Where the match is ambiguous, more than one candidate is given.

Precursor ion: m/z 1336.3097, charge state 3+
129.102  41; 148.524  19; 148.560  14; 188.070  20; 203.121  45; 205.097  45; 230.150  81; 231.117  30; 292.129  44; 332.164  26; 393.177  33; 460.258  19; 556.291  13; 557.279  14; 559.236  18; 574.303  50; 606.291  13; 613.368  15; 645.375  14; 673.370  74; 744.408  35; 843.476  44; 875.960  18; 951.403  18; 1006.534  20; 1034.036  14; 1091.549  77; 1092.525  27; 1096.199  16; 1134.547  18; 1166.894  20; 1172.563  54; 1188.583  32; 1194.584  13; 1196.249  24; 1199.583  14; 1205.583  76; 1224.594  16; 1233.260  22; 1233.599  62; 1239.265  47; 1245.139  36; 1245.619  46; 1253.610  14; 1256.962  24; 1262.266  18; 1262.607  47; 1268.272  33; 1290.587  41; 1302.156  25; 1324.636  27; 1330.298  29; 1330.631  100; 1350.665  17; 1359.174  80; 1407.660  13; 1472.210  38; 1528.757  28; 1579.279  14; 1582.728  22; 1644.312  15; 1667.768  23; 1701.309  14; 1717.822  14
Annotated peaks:
ion	m/z
y1	205.097
y2	292.129
y3	393.177
y5	606.291
y8	951.403
y11	1290.587
y29(2+)	1582.728
y31(2+)	1667.768
b2	231.117
b3	332.164
b4	460.258
b5	574.303
b6	673.370
b7	744.408
b8	843.476
b9	1006.534
b16(2+)	875.960
b20(2+)	1034.036
b21(2+)	1091.549
b23(2+)	1188.583
b24(2+)	1245.139
b25(2+)	1302.156
b26(2+)	1359.174
b28(2+)	1472.210
b29(2+)	1528.757
b30(2+)	1579.279
b32(2+)	1701.309
b5-18	556.291
b5-17	557.279
b26-17(2+)	1350.665
a2	203.121
a6	645.375
parent-18(3+)	1330.298
parent-17(3+)	1330.631
int(TK)	230.150
Top candidate: MVTKNVAVYSTGKDKQGSTADGHINNPELTEDNVTSW
Reliability: 99%
Molecular formula: C170H268N48O62S
Monoisotopic mass: 4005.9014 Da
Intensity explained: 61%
Source protein: Prepilin-type N-terminal cleavage/methylation domain-containing protein (Amuc_0745, B2UQ46)
Protein positions: 177-213
Organism: Akkermansia muciniphila
Precursor neutral mass: 4005.907 Da
Residues the ladder does not order: M1-V2, S10-Q16, G17-A20, G22-H23, P27-E28, E31-D32, N33-V34

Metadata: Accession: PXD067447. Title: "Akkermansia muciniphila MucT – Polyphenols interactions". The origin of the sample is Akkermansia muciniphila ATCC BAA-835. Experimental condition: strain: MucT (ATCC BAA-835); material: cells; medium: basal medium; treatment: vehicle control; time: 12 h. The digesting enzyme was trypsin. Acquired on Orbitrap Exploris 480 with HCD.